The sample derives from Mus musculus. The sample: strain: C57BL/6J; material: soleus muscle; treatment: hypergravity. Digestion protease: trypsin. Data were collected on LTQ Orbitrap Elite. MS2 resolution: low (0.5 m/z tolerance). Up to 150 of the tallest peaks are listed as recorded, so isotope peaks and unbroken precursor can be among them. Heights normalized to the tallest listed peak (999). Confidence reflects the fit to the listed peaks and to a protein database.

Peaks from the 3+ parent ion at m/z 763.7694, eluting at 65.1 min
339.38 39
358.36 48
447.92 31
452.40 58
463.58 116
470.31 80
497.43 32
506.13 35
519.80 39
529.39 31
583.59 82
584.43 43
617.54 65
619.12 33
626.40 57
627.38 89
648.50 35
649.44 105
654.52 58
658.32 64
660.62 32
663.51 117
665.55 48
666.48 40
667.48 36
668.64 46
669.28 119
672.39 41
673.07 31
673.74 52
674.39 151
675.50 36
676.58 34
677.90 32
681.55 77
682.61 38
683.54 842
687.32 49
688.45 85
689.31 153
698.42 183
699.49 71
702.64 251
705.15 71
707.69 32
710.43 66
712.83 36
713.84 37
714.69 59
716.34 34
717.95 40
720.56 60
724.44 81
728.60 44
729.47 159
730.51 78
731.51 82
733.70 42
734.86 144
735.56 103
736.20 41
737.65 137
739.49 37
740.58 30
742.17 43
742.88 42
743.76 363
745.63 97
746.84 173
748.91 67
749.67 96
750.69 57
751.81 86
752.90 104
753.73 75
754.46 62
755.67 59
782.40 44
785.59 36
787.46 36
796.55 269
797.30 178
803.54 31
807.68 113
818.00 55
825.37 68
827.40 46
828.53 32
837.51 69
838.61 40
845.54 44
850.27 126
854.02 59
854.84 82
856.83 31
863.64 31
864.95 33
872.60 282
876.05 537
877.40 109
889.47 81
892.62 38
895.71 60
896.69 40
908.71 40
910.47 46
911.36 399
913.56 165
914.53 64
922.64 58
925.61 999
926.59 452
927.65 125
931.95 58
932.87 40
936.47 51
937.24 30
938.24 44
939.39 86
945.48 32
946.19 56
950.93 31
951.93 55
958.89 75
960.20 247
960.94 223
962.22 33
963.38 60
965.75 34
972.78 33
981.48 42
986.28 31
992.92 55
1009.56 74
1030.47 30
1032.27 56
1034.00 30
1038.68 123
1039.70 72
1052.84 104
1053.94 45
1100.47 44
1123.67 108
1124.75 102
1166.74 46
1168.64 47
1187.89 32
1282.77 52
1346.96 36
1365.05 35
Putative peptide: GQK(cam)VLDSGAPIKIPVGPETLGR
Conf.: uncertain, 60%
Other possibilities: (cam)-GQKVLDSGAPIKIPVGPETLGR, outside chance, 25%
Positional isomers that this scan does not fully resolve.
Source protein: ATP synthase F(1) complex catalytic subunit beta, mitochondrial (Atp5f1b, P56480)
Neutral mass: 2288.286 Da
Labelled peaks (top candidate): 463.58 (y9 2+), 470.31 (b4), 649.44 (b19 3+), 672.39 (y6), 689.31 (y13 2+), 698.42 (b6), 699.49 (b6 isotope), 724.44 (y14 2+), 729.47 (y7), 730.51 (y7 isotope), 731.51 (b14 2+), 752.90 (y15 2+), 796.55 (y16 2+), 913.56 (b9), 914.53 (b9 isotope), 925.61 (y9), 926.59 (y9 isotope), 960.20 (y19 2+), 1038.68 (y10), 1039.70 (y10 isotope), 1052.84 (y20 2+), 1123.67 (b11), 1166.74 (y11)